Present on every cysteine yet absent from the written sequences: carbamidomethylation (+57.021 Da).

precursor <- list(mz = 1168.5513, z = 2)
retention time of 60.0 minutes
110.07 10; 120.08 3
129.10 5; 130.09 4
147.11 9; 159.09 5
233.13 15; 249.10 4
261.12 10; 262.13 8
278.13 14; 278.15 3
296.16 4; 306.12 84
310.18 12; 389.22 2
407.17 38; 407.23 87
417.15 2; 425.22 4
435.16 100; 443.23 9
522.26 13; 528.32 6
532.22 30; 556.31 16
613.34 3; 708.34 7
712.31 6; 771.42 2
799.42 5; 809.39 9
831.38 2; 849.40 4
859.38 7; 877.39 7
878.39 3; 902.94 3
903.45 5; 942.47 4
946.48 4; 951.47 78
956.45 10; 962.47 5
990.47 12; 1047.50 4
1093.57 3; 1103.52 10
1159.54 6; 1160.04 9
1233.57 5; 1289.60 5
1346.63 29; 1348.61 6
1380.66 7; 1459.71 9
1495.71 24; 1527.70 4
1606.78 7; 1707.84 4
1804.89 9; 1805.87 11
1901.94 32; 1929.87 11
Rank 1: (pyro)-QGHEPPTFIGWFFTWDPYK [almost certain, 99%]
PTMs: cyclisation to pyroglutamate on the N-terminus
Formula: C117H146N24O28
Calculated mass: 2335.0738 Da
Cleavages seen: 16 of 18
From protein: Villin-like protein (VILL, O15195)
Position in protein: 691-709
Protein's organism: Homo sapiens
Neutral mass: 2335.088 Da
Interpreted peaks: imm. H 110.07, imm. F 120.08, y1-H2O 129.10, y1-NH3 130.09, y1 147.11, imm. W 159.09, internal PY-CO 233.13, internal PY 261.12, a3 278.13, internal PPT-H2O 278.15, internal PPT 296.16, b3 306.12, y2 310.18, y3-H2O 389.22, a4 407.17, y3 407.23, b4-H2O 417.15, b4 435.16, internal PPTF 443.23, y4 522.26, b5 532.22, internal PPTFI 556.31, internal PPTFIG 613.34, y5 708.34, b7-H2O 712.31, y6 809.39, a8 849.40, b8-H2O 859.38, b8 877.39, y14++ 902.94, y15-H2O++ 942.47, y15++ 951.47, y7 956.45, a9 962.47, b9 990.47, b10 1047.50, y8 1103.52, precursor-H2O++ 1159.54, precursor-NH3++ 1160.04, b11 1233.57, y9 1289.60, y10 1346.63, b12 1380.66, y11 1459.71, b13 1527.70, y12 1606.78, y13 1707.84, y14 1804.89, y15 1901.94, b16 1929.87

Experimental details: Sample source (organism): Homo sapiens. Protein digestion was performed with trypsin. Which fragmentation method? HCD.